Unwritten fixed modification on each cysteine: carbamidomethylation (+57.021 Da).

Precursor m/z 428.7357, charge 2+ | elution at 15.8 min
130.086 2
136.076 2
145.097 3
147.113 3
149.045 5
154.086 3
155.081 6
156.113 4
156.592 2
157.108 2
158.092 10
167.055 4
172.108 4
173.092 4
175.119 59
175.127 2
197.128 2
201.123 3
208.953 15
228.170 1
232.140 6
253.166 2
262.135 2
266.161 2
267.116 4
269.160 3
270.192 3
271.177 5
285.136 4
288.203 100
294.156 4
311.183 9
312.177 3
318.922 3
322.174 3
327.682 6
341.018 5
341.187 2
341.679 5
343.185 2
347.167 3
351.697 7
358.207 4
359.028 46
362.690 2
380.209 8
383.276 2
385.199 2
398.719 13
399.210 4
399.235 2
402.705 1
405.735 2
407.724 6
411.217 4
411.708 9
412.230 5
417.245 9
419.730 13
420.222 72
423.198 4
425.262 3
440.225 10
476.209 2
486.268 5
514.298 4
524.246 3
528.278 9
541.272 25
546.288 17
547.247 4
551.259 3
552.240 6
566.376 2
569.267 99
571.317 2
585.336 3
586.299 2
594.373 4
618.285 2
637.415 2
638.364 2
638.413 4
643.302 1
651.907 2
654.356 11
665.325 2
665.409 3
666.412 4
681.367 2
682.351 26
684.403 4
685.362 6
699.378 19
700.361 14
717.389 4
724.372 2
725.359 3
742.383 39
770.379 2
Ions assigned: {"y1-H2O": 157.108, "y1-NH3": 158.092, "y1": 175.119, "y2": 232.140, "y3-H2O": 311.183, "b6 2+": 341.679, "p-H2O 2+": 419.730, "p-NH3 2+": 420.222, "b4": 528.278, "y5": 571.317, "a6": 654.356, "b6-NH3": 665.325, "b6": 682.351, "y6": 700.361}
Peptide: REEIPGR - weak

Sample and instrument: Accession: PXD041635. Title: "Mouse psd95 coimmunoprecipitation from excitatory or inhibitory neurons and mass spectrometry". The sample comes from Mus musculus. Conditions of this sample: genotype: PSD95-GFP knock-in, Cre in CaMKII excitatory neurons; neuron type: excitatory; extract: GFP nanobody pull-down of PSD95 complexes. Digestion enzyme: trypsin. Acquired on LTQ with HCD.